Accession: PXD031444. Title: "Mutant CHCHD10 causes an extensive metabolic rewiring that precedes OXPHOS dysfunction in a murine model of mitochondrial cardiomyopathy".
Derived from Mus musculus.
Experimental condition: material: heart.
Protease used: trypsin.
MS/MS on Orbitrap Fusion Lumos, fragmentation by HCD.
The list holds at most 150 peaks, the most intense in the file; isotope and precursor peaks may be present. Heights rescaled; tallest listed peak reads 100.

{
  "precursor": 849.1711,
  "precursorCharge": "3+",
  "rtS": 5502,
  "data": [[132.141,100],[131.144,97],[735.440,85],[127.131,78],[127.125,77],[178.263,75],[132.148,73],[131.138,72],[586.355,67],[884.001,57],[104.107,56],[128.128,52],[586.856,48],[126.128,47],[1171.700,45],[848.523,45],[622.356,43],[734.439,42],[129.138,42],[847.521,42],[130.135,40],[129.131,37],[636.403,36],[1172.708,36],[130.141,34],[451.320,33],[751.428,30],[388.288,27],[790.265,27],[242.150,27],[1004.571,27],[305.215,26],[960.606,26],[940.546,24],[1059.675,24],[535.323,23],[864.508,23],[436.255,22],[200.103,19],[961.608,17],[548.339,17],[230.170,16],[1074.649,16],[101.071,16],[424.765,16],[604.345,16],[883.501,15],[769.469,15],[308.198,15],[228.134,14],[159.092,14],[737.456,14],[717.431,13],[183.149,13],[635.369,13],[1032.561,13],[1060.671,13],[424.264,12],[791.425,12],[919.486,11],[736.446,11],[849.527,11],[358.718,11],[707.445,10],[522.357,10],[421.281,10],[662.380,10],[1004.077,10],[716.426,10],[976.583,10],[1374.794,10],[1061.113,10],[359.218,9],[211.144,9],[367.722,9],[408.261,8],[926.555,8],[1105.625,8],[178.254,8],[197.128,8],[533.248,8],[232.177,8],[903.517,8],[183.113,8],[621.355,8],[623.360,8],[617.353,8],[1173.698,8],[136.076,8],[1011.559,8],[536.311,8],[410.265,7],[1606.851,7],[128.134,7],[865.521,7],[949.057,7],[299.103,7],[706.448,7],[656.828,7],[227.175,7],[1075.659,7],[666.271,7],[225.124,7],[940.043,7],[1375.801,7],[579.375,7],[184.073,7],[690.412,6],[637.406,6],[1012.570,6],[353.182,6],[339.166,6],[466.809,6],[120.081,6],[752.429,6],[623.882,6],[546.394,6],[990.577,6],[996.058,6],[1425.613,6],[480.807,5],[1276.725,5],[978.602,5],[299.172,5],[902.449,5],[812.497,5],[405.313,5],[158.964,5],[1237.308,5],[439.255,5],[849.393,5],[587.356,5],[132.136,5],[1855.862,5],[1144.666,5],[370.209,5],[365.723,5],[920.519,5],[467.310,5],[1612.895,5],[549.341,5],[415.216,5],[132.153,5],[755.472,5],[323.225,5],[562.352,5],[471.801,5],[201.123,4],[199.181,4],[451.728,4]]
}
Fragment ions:
451.320,y1
522.357,y2
579.375,y3
636.403,y4
751.428,y5
864.508,y6
1074.649,y8
1171.700,y9
586.355,y9^2+
548.339,b2
635.369,b3
734.439,b4
367.722,b4^2+
847.521,b5
424.264,b5^2+
960.606,b6
480.807,b6^2+
1059.675,b7
1374.794,b9
562.352,y3-17
990.577,y16-18^2+
617.353,b3-18
716.426,b4-18
358.718,b4-18^2+
471.801,b6-18^2+
405.313,a1
706.448,a4
308.198,PPI internal
415.216,DSVL internal
421.281,PPII internal
439.255,PIID internal
536.311,PPIID internal
159.092,imm. W
305.215,intact tag
126.128,tag reporter
127.125,tag reporter
127.131,tag reporter
128.128,tag reporter
128.134,tag reporter
129.131,tag reporter
129.138,tag reporter
130.135,tag reporter
130.141,tag reporter
131.138,tag reporter
131.144,tag reporter
132.136,tag reporter
132.141,tag reporter
132.148,tag reporter
132.153,tag reporter
359.218,b4-18^2+ isotope
549.341,b2 isotope
586.856,y9^2+ isotope
587.356,y9^2+ 2nd isotope
637.406,y4 isotope
752.429,y5 isotope
848.523,b5 isotope
849.527,b5 2nd isotope
961.608,b6 isotope
1060.671,b7 isotope
1075.659,y8 isotope
1172.708,y9 isotope
1375.801,b9 isotope
Candidate sequences:
#1 K[TMTpro]DSVLLVWEPPIIDGGAK[TMTpro] (very strong)
Mods: a TMTpro tag on K1 and a TMTpro tag on K18
Precursor error: +4.0 ppm
Share of listed intensity explained: 59%
Backbone bonds with an ion: 14 of 17
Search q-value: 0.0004
Protein: Titin (Ttn, A2ASS6)
Protein positions: 25918-25935
Protein's organism: Mus musculus